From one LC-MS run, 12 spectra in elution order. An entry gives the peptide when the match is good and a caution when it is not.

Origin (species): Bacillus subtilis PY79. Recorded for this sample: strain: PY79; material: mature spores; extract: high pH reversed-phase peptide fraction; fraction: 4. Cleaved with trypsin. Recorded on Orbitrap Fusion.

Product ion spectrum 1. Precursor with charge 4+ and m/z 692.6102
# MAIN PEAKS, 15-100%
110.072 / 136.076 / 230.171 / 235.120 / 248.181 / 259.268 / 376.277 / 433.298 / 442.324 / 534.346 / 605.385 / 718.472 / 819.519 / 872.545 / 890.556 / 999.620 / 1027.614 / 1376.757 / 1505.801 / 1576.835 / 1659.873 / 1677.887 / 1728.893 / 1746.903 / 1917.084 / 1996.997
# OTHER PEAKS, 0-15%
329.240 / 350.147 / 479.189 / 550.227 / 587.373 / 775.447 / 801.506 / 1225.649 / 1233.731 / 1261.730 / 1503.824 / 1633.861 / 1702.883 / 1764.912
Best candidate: (+229.16)-VLYITAHPHDEATSYSM(+15.99)ATGK(+229.16) at M+1
Confidence in the match: confident, 99%
PTMs: a TMT 6/10/11-plex tag on the N-terminus, oxidation on M17 and a TMT 6/10/11-plex tag on K21 | Chemical formula: C117[13C]8H194N28[15N]2O38S | Residues whose order the peaks leave open: P8-H9, Y15-A18
Peak labels:
y1 +K(+229.16) 376.277
y2 +G 433.298
y3 +T 534.346
b1 +(+229.16)-V 329.240
b2 +L 442.324
b3 +Y 605.385
b4 +I 718.472
b5 +T 819.519
b6 +A 890.556
b7 +H 1027.614
b9 +PH 1261.730
b10 +D 1376.757
b11 +E 1505.801
b12 +A 1576.835
b13 +T 1677.887
b14 +S 1764.912
b3-H2O 587.373
b5-H2O 801.506
b6-H2O 872.545
b13-H2O 1659.873
b14-H2O 1746.903
b16-H2O 1996.997
a7 999.620
a9 1233.731
int. HP 235.120
int. PHD 350.147
int. PHDE 479.189
int. PHDEA 550.227
imm(H) 110.072
imm(Y) 136.076
cleaved tag 230.171

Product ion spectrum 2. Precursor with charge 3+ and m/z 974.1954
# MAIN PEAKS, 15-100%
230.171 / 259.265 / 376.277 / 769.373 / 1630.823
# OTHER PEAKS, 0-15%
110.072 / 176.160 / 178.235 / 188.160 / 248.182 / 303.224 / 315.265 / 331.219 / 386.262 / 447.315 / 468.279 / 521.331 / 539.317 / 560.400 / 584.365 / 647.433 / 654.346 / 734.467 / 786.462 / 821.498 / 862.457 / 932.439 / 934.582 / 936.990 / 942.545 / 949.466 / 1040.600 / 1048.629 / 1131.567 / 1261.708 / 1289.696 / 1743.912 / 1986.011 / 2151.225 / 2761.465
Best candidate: (+229.16)-THADDYK(+229.16)PEDLQNISSSIAK(+229.16) at M+1
Confidence in the match: confident, 98%
PTMs: a TMT 6/10/11-plex tag on the N-terminus, a TMT 6/10/11-plex tag on K7 and a TMT 6/10/11-plex tag on K20 | Chemical formula: C119[13C]12H210N29[15N]3O42 | Residues whose order the peaks leave open: P8-D10
Peak labels:
y1 +K(+229.16) 376.277
y2 +A 447.315
y3 +I 560.400
y4 +S 647.433
y5 +S 734.467
y6 +S 821.498
y7 +I 934.582
y8 +N 1048.629
y15 2151.225
b1 +(+229.16)-T 331.219
b2 +H 468.279
b3 +A 539.317
b4 +D 654.346
b5 +D 769.373
b6 +Y 932.439
b7 +K(+229.16) 1289.696
b10 +PED 1630.823
b11 +L 1743.912
b13 +QN 1986.011
a1 303.224
a7 1261.708
int. YK(+229.16) 521.331
int. K(+229.16)PE 584.365
imm(H) 110.072
cleaved tag 230.171

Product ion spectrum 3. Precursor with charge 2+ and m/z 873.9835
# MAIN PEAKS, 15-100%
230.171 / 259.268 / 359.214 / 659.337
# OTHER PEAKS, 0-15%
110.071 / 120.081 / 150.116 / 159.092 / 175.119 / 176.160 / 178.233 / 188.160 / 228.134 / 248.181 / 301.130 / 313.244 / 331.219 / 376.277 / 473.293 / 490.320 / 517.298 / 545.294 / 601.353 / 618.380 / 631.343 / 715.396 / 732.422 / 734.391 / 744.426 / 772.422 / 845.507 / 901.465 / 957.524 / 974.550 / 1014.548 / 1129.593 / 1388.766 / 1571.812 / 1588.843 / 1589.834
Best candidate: (+229.16)-EWNIELNQNK(+229.16) at M+1
Confidence in the match: confident, 99%
PTMs: a TMT 6/10/11-plex tag on the N-terminus and a TMT 6/10/11-plex tag on K10 | Chemical formula: C72[13C]8H126N18[15N]2O23 | Residues whose order the peaks leave open: none
Peak labels:
y1 +K(+229.16) 376.277
y2 +N 490.320
y3 +Q 618.380
y4 +N 732.422
y5 +L 845.507
y6 +E 974.550
b1 +(+229.16)-E 359.214
b2 +W 545.294
b3 +N 659.337
b4 +I 772.422
b5 +E 901.465
b6 +L 1014.548
y2-NH3 473.293
y3-NH3 601.353
y4-NH3 715.396
y6-NH3 957.524
a1 331.219
a2 517.298
a3 631.343
a4 744.426
imm(W) 159.092
cleaved tag 230.171

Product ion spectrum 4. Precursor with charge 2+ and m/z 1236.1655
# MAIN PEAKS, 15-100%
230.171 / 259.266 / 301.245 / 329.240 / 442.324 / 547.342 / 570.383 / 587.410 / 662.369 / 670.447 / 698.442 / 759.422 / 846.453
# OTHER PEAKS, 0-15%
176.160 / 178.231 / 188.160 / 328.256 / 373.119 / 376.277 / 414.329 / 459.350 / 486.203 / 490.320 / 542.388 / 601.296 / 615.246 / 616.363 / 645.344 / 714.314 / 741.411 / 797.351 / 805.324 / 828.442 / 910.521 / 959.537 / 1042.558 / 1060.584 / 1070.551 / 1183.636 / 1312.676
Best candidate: (+229.16)-VLQQPN(+0.98)C(+57.02)LEVTISPN(+0.98)GNK(+229.16)
Confidence in the match: fairly confident, 95%
PTMs: a TMT 6/10/11-plex tag on the N-terminus, deamidation on N6, carbamidomethylation on C7, deamidation on N15 and a TMT 6/10/11-plex tag on K18 | Chemical formula: C101[13C]8H181N25[15N]2O35S | Residues whose order the peaks leave open: P5-N6
Peak labels:
y1 +K(+229.16) 376.277
y2 +N 490.320
y3 +G 547.342
y4 +N(+0.98) 662.369
y5 +P 759.422
y6 +S 846.453
y7 +I 959.537
y8 +T 1060.584
b1 +(+229.16)-V 329.240
b2 +L 442.324
b3 +Q 570.383
b4 +Q 698.442
b6 +PN(+0.98) 910.521
b7 +C(+57.02) 1070.551
b8 +L 1183.636
b9 +E 1312.676
y4-NH3 645.344
y6-H2O 828.442
a1 301.245
a2 414.329
a3 542.388
a4 670.447
a7 1042.558
int. PN(+0.98)C(+57.02) 373.119
int. PN(+0.98)C(+57.02)L 486.203
int. PN(+0.98)C(+57.02)LE 615.246
int. PN(+0.98)C(+57.02)LEV 714.314
cleaved tag 230.171

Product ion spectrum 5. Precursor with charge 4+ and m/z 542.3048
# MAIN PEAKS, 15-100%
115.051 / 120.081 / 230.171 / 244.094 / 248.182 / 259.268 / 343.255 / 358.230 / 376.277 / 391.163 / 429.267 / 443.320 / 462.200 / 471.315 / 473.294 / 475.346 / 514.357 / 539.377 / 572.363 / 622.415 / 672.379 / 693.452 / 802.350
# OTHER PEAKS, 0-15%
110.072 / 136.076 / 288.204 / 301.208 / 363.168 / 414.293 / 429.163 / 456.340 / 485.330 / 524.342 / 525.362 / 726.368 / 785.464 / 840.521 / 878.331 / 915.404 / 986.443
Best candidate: (+229.16)-AIASITLDHEFVVHDIR at M+1
Confidence in the match: doubtful, 25%
Not ruled out: (+229.16)-QK(+229.16)NTSSNTITNTSRR [doubtful, 10%]; other [leaning, 65%]
Peak labels (best match):
y2 +IR 288.204
b1 +(+229.16)-A 301.208
b2 +I 414.293
b3 +A 485.330
b4 +S 572.363
imm(H) 110.072
imm(F) 120.081
cleaved tag 230.171

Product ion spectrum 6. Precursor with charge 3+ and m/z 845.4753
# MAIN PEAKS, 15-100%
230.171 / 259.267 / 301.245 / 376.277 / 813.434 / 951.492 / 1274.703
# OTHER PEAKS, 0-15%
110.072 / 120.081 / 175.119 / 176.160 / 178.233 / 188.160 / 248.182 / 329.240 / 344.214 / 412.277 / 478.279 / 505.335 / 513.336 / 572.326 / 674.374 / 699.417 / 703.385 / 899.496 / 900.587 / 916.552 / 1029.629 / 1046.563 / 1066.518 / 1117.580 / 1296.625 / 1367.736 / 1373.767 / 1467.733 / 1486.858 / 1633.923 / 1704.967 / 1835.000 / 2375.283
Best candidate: (+229.16)-NIDK(+229.16)TEDVLFAEWHK(+229.16) at M+2
Confidence in the match: confident, 99%
PTMs: a TMT 6/10/11-plex tag on the N-terminus, a TMT 6/10/11-plex tag on K4 and a TMT 6/10/11-plex tag on K15 | Chemical formula: C108[13C]12H185N24[15N]3O32 | Residues whose order the peaks leave open: I2-D3, K4-D7
Peak labels:
y1 +K(+229.16) 376.277
y2 +H 513.336
y3 +W 699.417
y5 +AE 899.496
y6 +F 1046.563
b1 +(+229.16)-N 344.214
b3 +ID 572.326
b7 1274.703
b8 +V 1373.767
b9 +L 1486.858
b10 +F 1633.923
b11 +A 1704.967
int. DK(+229.16)TE 703.385
imm(H) 110.072
imm(F) 120.081
cleaved tag 230.171

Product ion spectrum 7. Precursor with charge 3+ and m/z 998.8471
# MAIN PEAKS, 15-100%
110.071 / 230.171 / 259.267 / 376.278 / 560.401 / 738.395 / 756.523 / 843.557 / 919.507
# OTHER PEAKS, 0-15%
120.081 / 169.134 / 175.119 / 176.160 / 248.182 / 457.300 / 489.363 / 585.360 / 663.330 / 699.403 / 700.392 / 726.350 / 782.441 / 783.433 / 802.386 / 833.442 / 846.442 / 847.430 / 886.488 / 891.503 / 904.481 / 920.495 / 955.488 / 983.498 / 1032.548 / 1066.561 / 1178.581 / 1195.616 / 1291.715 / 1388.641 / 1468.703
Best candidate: (+229.16)-VGAQNM(+15.99)HFEESGAFTGEISPVALK(+229.16) at M+1
Confidence in the match: tentative, 50%
Not ruled out: other [tentative, 50%]
Peak labels:
y1 +K(+229.16) 376.278
y2 +L 489.363
y3 +A 560.401
y5 +PV 756.523
y6 +S 843.557
b3 +(+229.16)-VGA 457.300
b4 +Q 585.360
b5 +N 699.403
b6 +M(+15.99) 846.442
b7 +H 983.498
b6-CH4SO 782.441
b7-CH4SO 919.507
b9-CH4SO 1195.616
b12-CH4SO 1468.703
imm(H) 110.071
imm(F) 120.081
cleaved tag 230.171

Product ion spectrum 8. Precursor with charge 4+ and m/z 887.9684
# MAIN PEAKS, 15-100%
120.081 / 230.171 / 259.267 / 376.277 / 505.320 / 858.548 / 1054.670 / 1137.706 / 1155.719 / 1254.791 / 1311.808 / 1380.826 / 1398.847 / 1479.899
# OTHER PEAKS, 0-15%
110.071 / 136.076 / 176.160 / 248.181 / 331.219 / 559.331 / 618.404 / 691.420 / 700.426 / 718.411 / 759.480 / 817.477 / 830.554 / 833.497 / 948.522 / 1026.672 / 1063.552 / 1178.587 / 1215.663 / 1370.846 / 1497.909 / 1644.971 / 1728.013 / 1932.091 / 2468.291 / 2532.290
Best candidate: (+229.16)-DK(+229.16)GVPVTVGSVFTADQFYN(+0.98)DDSQIEK(+229.16) at M+1
Confidence in the match: leaning, 75%
Not ruled out: (+229.16)-DK(+229.16)GVPVTVGSVFTADQFYNDDSQIEK(+229.16) at M+2 [doubtful, 15%]; other [doubtful, 10%]
Peak labels (best match):
y1 +K(+229.16) 376.277
y2 +E 505.320
y3 +I 618.404
y5 +SQ 833.497
y6 +D 948.522
y7 +D 1063.552
y8 +N(+0.98) 1178.587
b3 +(+229.16)-DK(+229.16)G 759.480
b4 +V 858.548
b6 +PV 1054.670
b7 +T 1155.719
b8 +V 1254.791
b9 +G 1311.808
b10 +S 1398.847
b11 +V 1497.909
b12 +F 1644.971
b15 +TAD 1932.091
b7-H2O 1137.706
b10-H2O 1380.826
b11-H2O 1479.899
b13-H2O 1728.013
b19-NH3 2468.291
a4 830.554
a6 1026.672
a10 1370.846
imm(F) 120.081
imm(Y) 136.076
cleaved tag 230.171

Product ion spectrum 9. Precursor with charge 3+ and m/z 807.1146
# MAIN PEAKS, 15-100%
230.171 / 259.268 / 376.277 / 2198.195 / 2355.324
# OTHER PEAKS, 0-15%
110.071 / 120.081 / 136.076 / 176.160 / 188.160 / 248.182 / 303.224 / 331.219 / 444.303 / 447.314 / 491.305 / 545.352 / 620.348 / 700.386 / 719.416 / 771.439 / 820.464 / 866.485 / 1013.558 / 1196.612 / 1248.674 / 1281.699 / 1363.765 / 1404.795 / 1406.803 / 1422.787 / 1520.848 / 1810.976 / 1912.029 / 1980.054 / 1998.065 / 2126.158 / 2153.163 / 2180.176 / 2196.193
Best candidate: unassigned

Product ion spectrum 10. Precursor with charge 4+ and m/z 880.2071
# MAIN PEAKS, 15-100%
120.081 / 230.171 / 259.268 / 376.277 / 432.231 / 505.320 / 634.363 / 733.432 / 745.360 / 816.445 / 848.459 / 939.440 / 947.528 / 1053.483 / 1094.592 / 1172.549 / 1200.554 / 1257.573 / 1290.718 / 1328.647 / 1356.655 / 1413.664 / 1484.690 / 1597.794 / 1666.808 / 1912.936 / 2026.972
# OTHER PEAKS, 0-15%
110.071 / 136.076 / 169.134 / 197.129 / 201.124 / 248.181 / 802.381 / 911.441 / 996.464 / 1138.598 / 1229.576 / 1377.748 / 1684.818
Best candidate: (+229.16)-SDPTDGHGGFGVGALSLDNISPVFVDVEEK(+229.16) at M+1
Confidence in the match: confident, 98%
PTMs: a TMT 6/10/11-plex tag on the N-terminus and a TMT 6/10/11-plex tag on K30 | Chemical formula: C150[13C]8H244N36[15N]2O52 | Residues whose order the peaks leave open: S1-D2, P3-D5, L17-D18, P22-V23
Peak labels:
y1 +K(+229.16) 376.277
y2 +E 505.320
y3 +E 634.363
y4 +V 733.432
y5 +D 848.459
y6 +V 947.528
y7 +F 1094.592
y9 +PV 1290.718
y10 +S 1377.748
b2 +(+229.16)-SD 432.231
b5 +PTD 745.360
b6 +G 802.381
b7 +H 939.440
b8 +G 996.464
b9 +G 1053.483
b10 +F 1200.554
b11 +G 1257.573
b12 +V 1356.655
b13 +G 1413.664
b14 +A 1484.690
b15 +L 1597.794
b16 +S 1684.818
b18 +LD 1912.936
b19 +N 2026.972
b16-H2O 1666.808
a7 911.441
a10 1172.549
a11 1229.576
a12 1328.647
int. PV-CO 169.134
int. PV 197.129
int. LS 201.124
imm(H) 110.071
imm(F) 120.081
cleaved tag 230.171

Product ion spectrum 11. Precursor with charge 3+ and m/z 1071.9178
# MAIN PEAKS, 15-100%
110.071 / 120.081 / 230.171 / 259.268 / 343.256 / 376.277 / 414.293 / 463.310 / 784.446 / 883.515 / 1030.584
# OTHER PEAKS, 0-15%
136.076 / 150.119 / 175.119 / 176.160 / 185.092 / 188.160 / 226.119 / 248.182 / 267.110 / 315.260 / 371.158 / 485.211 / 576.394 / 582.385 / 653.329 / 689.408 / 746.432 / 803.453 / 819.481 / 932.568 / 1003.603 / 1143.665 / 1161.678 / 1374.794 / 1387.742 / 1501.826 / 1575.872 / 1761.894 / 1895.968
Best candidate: (+229.16)-LAPASDVFIEDLHEAGGVSAALNELSK(+229.16) at M+2
Confidence in the match: confident, 99%
PTMs: a TMT 6/10/11-plex tag on the N-terminus and a TMT 6/10/11-plex tag on K27 | Chemical formula: C137[13C]8H233N33[15N]2O46 | Residues whose order the peaks leave open: P3-A4, S5-D6, E10-D11, L12-A15, G16-V18, S19-A20, N23-E24
Peak labels:
y1 +K(+229.16) 376.277
y2 +S 463.310
y3 +L 576.394
y5 +NE 819.481
y6 +L 932.568
y7 +A 1003.603
y9 +SA 1161.678
y12 +GGV 1374.794
b1 +(+229.16)-L 343.256
b2 +A 414.293
b4 +PA 582.385
b6 +SD 784.446
b7 +V 883.515
b8 +F 1030.584
b9 +I 1143.665
b11 +ED 1387.742
a1 315.260
int. HE 267.110
int. PASD 371.158
imm(H) 110.071
imm(F) 120.081
cleaved tag 230.171

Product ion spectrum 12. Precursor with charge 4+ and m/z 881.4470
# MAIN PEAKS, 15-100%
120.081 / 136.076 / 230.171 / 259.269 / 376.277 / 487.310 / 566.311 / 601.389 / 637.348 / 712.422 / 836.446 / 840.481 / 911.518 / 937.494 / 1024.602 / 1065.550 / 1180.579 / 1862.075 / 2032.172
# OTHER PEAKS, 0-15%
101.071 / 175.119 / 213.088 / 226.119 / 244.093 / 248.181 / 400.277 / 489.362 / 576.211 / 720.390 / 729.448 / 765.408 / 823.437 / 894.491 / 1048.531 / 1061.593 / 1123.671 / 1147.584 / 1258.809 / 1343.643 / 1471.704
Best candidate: (+229.16)-AVSPQQAIVIADQN(+0.98)N(+0.98)ASIQYDQTAQAPFFR
Confidence in the match: tentative, 55%
Not ruled out: (+229.16)-AVSPQQAIVIADQ(+0.98)N(+0.98)NASIQYDQTAQAPFFR [doubtful, 15%]; (+229.16)-AVSPQQAIVIADQ(+0.98)NN(+0.98)ASIQYDQTAQAPFFR [doubtful, 10%]; (+229.16)-AVSPQQAIVIADQNN(+0.98)ASIQYDQTAQAPFFR at M+1 [doubtful, 10%]
Peak labels (best match):
y1 +R 175.119
y4 +PFF 566.311
y5 +A 637.348
y6 +Q 765.408
y7 +A 836.446
y8 +T 937.494
y9 +Q 1065.550
y10 +D 1180.579
y11 +Y 1343.643
y12 +Q 1471.704
b2 +(+229.16)-AV 400.277
b3 +S 487.310
b5 +PQ 712.422
b6 +Q 840.481
b7 +A 911.518
b8 +I 1024.602
b9 +V 1123.671
y9-NH3 1048.531
b7-NH3 894.491
int. PQ 226.119
int. DQ 244.093
imm(Q) 101.071
imm(F) 120.081
imm(Y) 136.076
cleaved tag 230.171